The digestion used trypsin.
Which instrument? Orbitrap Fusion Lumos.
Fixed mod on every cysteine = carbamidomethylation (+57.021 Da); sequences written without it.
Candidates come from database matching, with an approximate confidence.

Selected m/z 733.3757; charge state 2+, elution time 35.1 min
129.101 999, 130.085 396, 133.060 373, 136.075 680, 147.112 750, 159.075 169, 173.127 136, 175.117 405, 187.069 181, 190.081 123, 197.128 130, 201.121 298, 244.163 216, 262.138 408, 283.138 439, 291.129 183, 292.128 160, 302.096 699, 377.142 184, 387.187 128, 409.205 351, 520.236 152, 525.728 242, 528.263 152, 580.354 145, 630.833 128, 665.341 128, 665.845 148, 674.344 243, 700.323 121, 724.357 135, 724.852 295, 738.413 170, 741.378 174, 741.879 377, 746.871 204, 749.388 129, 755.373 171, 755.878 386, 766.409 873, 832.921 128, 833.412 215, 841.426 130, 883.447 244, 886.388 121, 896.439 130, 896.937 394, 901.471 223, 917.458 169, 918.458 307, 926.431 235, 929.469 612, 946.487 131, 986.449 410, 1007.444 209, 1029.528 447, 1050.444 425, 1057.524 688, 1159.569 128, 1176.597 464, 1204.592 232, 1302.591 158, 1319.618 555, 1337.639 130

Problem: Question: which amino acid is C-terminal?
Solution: Lysine, i.e. K.

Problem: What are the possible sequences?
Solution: RVGPGLGEYQFDK
Estimated probability: 0.99

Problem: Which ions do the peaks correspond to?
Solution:
  147.11 y1
  262.14 y2
  409.21 y3
  700.32 y5
  886.39 y7
  580.35 b6
  766.41 b8
  929.47 b9
  1057.52 b10
  1204.59 b11
  1319.62 b12
  129.10 y1-18
  130.09 y1-17
  520.24 y4-17
  749.39 b8-17
  1302.59 b12-17
  738.41 a8
  1176.60 a11
  724.36 precursor-18^2+
  724.85 precursor-17^2+
  136.08 imm(Y)

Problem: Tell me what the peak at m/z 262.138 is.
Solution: The signal at m/z 262.138 corresponds to y2, namely the last 2 residues (DK), charge 1+.